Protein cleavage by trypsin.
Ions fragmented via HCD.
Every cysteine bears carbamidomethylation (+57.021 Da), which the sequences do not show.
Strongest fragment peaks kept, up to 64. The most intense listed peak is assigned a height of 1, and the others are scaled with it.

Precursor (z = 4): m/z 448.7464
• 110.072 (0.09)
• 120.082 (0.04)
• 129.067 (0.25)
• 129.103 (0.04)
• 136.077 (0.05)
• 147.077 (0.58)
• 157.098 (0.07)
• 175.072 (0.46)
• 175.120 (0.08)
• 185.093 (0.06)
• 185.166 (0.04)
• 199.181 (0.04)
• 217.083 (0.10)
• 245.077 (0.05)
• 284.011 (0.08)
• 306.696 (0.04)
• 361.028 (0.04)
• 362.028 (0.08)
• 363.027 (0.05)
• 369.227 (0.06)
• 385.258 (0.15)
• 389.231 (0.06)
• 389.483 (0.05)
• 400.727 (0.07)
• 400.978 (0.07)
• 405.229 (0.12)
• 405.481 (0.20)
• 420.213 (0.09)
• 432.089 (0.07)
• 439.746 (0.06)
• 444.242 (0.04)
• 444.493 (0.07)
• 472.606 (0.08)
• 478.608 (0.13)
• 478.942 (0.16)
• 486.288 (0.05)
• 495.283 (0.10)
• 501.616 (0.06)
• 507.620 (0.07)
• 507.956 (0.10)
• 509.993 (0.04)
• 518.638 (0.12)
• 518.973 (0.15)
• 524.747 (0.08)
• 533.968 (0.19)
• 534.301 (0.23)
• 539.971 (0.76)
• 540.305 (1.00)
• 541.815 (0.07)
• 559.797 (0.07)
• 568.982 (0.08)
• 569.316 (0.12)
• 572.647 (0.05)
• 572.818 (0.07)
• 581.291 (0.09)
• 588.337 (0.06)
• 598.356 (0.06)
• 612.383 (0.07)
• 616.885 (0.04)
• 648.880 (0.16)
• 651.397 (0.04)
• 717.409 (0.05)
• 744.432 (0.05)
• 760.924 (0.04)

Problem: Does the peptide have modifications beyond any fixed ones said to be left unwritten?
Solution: Yes, report oxidation on M13.

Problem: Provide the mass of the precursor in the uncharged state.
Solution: 1790.956 Da = 4 × (m/z − 1.00728).

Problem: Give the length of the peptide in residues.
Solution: Length: 16 residues.

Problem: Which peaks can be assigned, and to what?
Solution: {"110.072": "H immonium", "147.077": "a2", "175.072": "b2", "175.120": "y1", "385.258": "y3", "405.229": "y14(4+)", "405.481": "y14(4+) 13C", "444.242": "p-18(4+)", "444.493": "p-17(4+)", "478.608": "y12(3+)", "478.942": "y12(3+) 13C", "507.620": "y13(3+)", "507.956": "y13(3+) 13C", "539.971": "y14(3+)", "540.305": "y14(3+) 13C", "541.815": "y9(2+)", "568.982": "y15(3+)", "569.316": "y15(3+) 13C", "598.356": "y10(2+)", "616.885": "y11-64(2+)", "648.880": "y11(2+)", "717.409": "y12(2+)", "760.924": "y13(2+)"}

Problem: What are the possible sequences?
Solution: SSPSHTISRPIPM[Oxidation]PIR (confidence 99%)